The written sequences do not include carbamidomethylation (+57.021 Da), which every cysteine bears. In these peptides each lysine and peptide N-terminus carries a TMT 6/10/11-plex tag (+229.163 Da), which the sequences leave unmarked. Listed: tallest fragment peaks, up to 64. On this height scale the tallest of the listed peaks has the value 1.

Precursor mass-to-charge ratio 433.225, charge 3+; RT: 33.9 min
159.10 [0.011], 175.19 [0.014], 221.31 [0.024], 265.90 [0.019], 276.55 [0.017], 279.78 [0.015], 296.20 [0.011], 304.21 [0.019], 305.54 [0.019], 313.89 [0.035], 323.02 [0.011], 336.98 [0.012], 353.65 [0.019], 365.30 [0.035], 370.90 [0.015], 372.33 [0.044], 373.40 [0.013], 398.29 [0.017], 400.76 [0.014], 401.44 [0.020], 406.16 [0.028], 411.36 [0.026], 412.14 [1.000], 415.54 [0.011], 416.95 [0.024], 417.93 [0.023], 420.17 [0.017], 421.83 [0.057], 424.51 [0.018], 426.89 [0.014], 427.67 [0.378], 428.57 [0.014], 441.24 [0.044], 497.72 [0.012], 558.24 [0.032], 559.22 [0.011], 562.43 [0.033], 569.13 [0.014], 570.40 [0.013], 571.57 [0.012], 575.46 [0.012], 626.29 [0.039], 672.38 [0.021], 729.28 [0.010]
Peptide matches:
* AAWNGQHER | 99%
PTMs: only the fixed ones | Chemical formula: C53[13C]4H85N18[15N]O16 | Theoretical neutral mass: 1296.6526 Da | Cleavages seen: 6 of 8 | Protein's organism: Paratrimastix pyriformis | Neutral mass: 1296.653 Da | Specificity: one end was not made by the enzyme | Order not fixed by the main ion series: A1-A2, H7-E8
Annotated peaks:
159.10 [0.011] ?, 175.19 [0.014] ?, 221.31 [0.024] y_3^2, 265.90 [0.019] ?, 276.55 [0.017] ?, 279.78 [0.015] ?, 296.20 [0.011] ?, 304.21 [0.019] ?, 305.54 [0.019] ?, 313.89 [0.035] y_5^2, 323.02 [0.011] ?, 336.98 [0.012] ?, 353.65 [0.019] ?, 365.30 [0.035] b_5^2, 370.90 [0.015] ?, 372.33 [0.044] b_2, 373.40 [0.013] b_2 isotope, 398.29 [0.017] ?, 400.76 [0.014] ?, 401.44 [0.020] ?, 406.16 [0.028] ?, 411.36 [0.026] ?, 412.14 [1.000] ?, 415.54 [0.011] ?, 416.95 [0.024] ?, 417.93 [0.023] ?, 420.17 [0.017] ?, 421.83 [0.057] ?, 424.51 [0.018] ?, 426.89 [0.014] ?, 427.67 [0.378] prec-H2O^3, 428.57 [0.014] ?, 441.24 [0.044] y_3, 497.72 [0.012] ?, 558.24 [0.032] b_3, 559.22 [0.011] b_3 isotope, 562.43 [0.033] b_8^2, 569.13 [0.014] ?, 570.40 [0.013] ?, 571.57 [0.012] ?, 575.46 [0.012] ?, 626.29 [0.039] y_5, 672.38 [0.021] b_4, 729.28 [0.010] ?

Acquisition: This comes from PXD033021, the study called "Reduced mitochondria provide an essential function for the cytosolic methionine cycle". Sample species: Paratrimastix pyriformis. Sample details: material: cells; tmt channels: differential centrifugation subcellular fractions (LOPIT). Digestion was done with trypsin. The mass spectrometer used was Orbitrap Fusion, with CID as the fragmentation method. Fragment masses are of low resolution, good to about 0.5 m/z.